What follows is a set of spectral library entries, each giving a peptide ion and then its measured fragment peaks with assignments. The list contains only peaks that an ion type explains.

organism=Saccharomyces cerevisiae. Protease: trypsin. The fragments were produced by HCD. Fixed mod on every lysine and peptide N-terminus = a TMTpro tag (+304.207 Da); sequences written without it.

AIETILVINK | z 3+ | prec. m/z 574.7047
```
[719.426,999] (b4)
[565.363,837] (y2)
[832.510,788] (b5)
[701.416,539] (b4-H2O)
[678.447,536] (y3)
[945.594,419] (b6)
[451.320,387] (y1)
[618.379,291] (b3)
[814.500,214] (b5-H2O)
[777.515,187] (y4)
[489.336,162] (b2)
[305.214,126] (tag ion)
[185.164,117] (internal-LV-CO)
[376.252,109] (b1)
[548.337,98] (y2-NH3)
[661.421,58] (y3-NH3)
[1044.664,55] (b7)
[213.159,54] (internal-LV)
[804.516,52] (a5)
[890.598,41] (y5)
[760.487,32] (y4-NH3)
[547.352,29] (y2-H2O)
[691.432,24] (a4)
```
Chance of being right: 99%